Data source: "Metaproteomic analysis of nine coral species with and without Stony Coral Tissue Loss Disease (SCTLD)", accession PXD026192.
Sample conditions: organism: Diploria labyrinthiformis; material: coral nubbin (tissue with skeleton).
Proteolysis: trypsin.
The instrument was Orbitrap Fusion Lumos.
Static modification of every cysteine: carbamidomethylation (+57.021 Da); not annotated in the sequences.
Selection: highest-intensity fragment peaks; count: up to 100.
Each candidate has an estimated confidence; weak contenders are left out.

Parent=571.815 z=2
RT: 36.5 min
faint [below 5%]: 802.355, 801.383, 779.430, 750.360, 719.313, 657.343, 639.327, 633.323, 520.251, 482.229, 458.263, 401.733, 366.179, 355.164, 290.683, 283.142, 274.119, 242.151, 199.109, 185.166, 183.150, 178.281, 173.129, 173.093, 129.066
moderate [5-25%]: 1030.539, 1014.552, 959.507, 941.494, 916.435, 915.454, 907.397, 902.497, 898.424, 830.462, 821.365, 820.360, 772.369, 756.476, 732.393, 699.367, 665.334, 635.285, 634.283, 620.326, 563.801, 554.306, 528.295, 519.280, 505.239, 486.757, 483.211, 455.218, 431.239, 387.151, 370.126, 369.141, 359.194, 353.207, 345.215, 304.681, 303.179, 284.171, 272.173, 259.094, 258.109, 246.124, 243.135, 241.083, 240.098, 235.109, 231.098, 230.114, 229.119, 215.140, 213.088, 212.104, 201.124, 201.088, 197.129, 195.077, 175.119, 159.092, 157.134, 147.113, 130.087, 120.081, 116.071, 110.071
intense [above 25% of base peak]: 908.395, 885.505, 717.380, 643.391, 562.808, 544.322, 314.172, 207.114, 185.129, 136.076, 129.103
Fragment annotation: 175.119: y1, 303.179: y2, 431.239: y3, 544.322: y4, 643.391: y5, 756.476: y6, 1014.552: y8, 258.109: b2, 387.151: b3, 240.098: b2-H2O, 241.083: b2-NH3, 369.141: b3-H2O, 370.126: b3-NH3, 482.229: b4-H2O, 483.211: b4-NH3, 230.114: a2, 562.808: p-H2O^2+
Potential peptides: {"QEEIVLQQR": "99%"}
Calculated mass: 1141.6091 Da | Explained intensity: 22% | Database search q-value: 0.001 | Measured neutral mass: 1141.615 Da | Residues whose order the peaks leave open: none